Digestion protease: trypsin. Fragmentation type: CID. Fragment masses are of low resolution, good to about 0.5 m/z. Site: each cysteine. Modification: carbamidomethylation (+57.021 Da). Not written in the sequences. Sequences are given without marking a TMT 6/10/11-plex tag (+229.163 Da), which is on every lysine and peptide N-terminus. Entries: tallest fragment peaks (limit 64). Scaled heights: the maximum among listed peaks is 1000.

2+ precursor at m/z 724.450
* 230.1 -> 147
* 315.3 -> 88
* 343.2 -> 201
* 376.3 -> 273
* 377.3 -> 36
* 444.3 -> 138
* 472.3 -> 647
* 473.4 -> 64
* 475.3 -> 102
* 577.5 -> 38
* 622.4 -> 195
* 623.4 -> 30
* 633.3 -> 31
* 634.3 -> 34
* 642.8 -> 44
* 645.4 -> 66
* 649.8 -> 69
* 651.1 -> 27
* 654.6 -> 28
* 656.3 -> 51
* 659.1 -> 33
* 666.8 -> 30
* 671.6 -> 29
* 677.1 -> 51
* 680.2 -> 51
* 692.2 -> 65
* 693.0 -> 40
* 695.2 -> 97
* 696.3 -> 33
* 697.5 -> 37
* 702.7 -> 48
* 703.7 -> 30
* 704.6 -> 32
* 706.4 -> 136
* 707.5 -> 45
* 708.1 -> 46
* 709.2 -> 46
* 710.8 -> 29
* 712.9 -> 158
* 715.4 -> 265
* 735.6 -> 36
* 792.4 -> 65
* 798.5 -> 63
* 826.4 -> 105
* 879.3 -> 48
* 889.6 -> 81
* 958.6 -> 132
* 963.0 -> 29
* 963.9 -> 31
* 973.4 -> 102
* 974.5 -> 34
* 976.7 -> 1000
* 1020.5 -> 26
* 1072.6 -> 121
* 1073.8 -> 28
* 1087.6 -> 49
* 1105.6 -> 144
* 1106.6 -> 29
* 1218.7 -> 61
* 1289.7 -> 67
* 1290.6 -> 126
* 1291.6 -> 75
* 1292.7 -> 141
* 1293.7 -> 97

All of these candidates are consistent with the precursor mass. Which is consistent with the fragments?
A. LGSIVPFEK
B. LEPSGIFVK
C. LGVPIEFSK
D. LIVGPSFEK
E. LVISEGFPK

Pick B, LEPSGIFVK.

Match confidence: very strong, 99%
Fragment matches:
315.3	a1
343.2	b1
376.3	y1
377.3	y1 13C
444.3	a2
472.3	b2
473.4	b2 13C
475.3	y2
622.4	y3
623.4	y3 13C
656.3	b4
715.4	parent-H2O(2+)
735.6	y4
792.4	y5
798.5	a6
826.4	b6
958.6	y7-H2O
973.4	b7
974.5	b7 13C
976.7	y7
1072.6	b8
1087.6	y8-H2O
1105.6	y8
1106.6	y8 13C